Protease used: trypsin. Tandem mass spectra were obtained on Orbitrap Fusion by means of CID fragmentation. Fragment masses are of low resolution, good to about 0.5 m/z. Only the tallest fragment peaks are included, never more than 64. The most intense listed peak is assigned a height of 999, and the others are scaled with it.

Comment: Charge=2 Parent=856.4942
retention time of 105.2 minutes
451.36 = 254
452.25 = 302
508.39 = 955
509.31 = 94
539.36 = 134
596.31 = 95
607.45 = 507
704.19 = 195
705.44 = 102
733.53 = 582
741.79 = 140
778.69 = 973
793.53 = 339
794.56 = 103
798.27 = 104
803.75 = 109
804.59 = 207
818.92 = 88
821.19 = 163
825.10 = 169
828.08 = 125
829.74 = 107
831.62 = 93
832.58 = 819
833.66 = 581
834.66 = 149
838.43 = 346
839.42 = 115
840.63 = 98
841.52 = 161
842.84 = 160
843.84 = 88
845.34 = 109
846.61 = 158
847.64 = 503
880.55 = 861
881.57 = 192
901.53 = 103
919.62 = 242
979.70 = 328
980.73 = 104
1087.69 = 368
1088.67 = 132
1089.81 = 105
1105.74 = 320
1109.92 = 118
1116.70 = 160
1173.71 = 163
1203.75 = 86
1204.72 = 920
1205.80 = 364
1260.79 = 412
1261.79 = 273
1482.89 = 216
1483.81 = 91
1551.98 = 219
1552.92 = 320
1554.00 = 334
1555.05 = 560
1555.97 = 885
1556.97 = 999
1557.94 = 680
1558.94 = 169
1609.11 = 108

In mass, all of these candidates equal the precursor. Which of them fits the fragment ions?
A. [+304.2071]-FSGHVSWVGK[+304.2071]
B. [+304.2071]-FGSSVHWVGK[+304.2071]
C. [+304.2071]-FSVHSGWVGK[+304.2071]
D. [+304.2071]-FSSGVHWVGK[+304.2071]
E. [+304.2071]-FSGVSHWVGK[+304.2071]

A, i.e. [+304.2071]-FSGHVSWVGK[+304.2071].

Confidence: 99%
Interpreted peaks: 451.36 [y1]; 508.39 [y2]; 607.45 [y3]; 793.53 [y4]; 880.55 [y5]; 979.70 [y6]; 1116.70 [y7]; 1173.71 [y8]; 1260.79 [y9]; 452.25 [b1]; 539.36 [b2]; 596.31 [b3]; 733.53 [b4]; 832.58 [b5]; 919.62 [b6]; 1105.74 [b7]; 1204.72 [b8]; 901.53 [b6-H2O]; 847.64 [p-H2O^2]; 509.31 [y2 iso1]; 794.56 [y4 iso1]; 881.57 [y5 iso1]; 980.73 [y6 iso1]; 1205.80 [b8 iso1]